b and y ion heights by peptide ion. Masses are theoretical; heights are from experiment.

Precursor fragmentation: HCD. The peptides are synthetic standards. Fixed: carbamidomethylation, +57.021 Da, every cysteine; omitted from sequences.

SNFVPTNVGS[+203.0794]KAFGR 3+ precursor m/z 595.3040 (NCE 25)
202.082	24	b2
349.151	34	b3
448.219	9	b4
569.796	1	y9++
620.320	1	y10++
668.846	100	y11++
718.381	22	y12++
791.915	22	y13++
925.474	1	y7

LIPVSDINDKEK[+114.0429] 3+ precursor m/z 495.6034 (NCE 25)
227.175	15	b2
261.156	2	y1
374.185	2	y5++
518.293	3	y3
531.757	2	y8++
581.291	2	y9++
629.817	100	y10++
633.320	5	y4
686.359	2	y11++
747.363	6	y5
860.447	3	y6
975.474	2	y7
1062.506	19	y8
1161.575	1	y9

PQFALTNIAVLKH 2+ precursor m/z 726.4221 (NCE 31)
156.077	100	y1
226.119	82	b2
284.172	15	y2
373.187	29	b3
397.256	12	y3
444.224	24	b4
496.324	6	y4
557.308	12	b5
567.361	11	y5
658.356	6	b6
677.896	4	y12++
772.399	6	b7
794.488	6	y7
885.483	8	b8
895.536	20	y8
956.520	4	b9
1008.620	13	y9
1055.588	6	b10
1079.657	17	y10
1168.672	3	b11
1226.726	28	y11

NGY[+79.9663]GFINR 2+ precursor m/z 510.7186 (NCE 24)
172.072	25	b2
175.119	13	y1
289.162	67	y2
402.246	57	y3
415.101	25	b3
425.186	3	y6++
453.697	71	y7++
472.123	7	b4
549.314	18	y4
606.336	100	y5
619.191	8	b5
732.275	4	b6
849.365	41	y6
906.387	20	y7

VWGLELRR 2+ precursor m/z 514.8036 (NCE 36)
175.119	65	y1
286.155	20	b2
331.220	1	y2
343.176	17	b3
343.719	6	y5++
372.230	14	y6++
444.304	15	y3
456.261	4	b4
465.269	100	y7++
573.347	9	y4
585.303	2	b5
686.431	5	y5
743.452	52	y6
854.488	10	b7
929.532	12	y7

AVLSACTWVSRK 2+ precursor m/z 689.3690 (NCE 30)
147.113	18	y1
171.113	50	b2
284.197	23	b3
390.246	18	y3
489.314	14	y4
504.258	23	y8++
547.774	55	y9++
604.316	100	y10++
653.850	14	y11++
675.394	18	y5
776.441	27	y6
936.472	55	y7
1007.509	50	y8
1094.541	86	y9
1207.625	41	y10

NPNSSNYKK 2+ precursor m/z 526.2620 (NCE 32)
147.113	100	y1
212.103	19	b2
275.208	16	y2
326.146	5	b3
413.178	5	b4
420.714	9	y7++
438.271	4	y3
469.241	100	y8++
500.210	6	b5
552.314	4	y4
614.253	8	b6
639.346	10	y5
726.378	33	y6
777.316	42	b7
840.421	25	y7
905.411	38	b8
937.474	9	y8

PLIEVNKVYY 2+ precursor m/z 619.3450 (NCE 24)
182.081	76	y1
211.144	93	b2
324.228	28	b3
345.145	98	y2
397.742	4	b7++
444.213	5	y3
447.276	24	b8++
453.271	28	b4
457.735	2	y7++
514.277	7	y8++
528.808	89	b9++
552.339	19	b5
570.819	2	y9++
572.308	5	y4
666.382	10	b6
686.351	22	y5
785.419	26	y6
794.477	21	b7
893.545	100	b8
914.462	53	y7
1027.546	86	y8
1056.609	55	b9
1140.630	10	y9

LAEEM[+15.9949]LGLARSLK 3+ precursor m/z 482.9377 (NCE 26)
147.113	4	y1
185.128	23	b2
314.171	2	b3
372.740	4	y7++
429.282	2	y8++
502.800	8	y9++
567.321	20	y10++
574.367	3	y5
590.249	2	b5
631.842	100	y11++
667.361	92	y12++
687.451	2	y6
744.473	8	y7
857.557	3	y8

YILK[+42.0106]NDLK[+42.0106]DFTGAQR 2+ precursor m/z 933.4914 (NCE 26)
175.119	12	y1
277.155	49	b2
303.178	13	y2
374.215	8	y3
390.239	12	b3
431.236	38	y4
532.284	29	y5
560.344	18	b4
674.387	8	b5
679.352	30	y6
738.876	28	y12++
789.414	13	b6
794.379	63	y7
795.418	57	y13++
851.960	3	y14++
902.498	6	b7
964.485	53	y8
1072.604	7	b8
1077.569	33	y9
1187.631	4	b9
1192.596	40	y10
1306.639	100	y11
1334.699	2	b10
1435.747	2	b11
1476.744	30	y12
1589.828	20	y13

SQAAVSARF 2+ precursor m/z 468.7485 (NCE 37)
166.086	1	y1
216.098	70	b2
287.135	28	b3
322.187	3	y2
358.172	3	b4
393.224	6	y3
480.257	37	y4
579.325	35	y5
650.362	49	y6
721.399	100	y7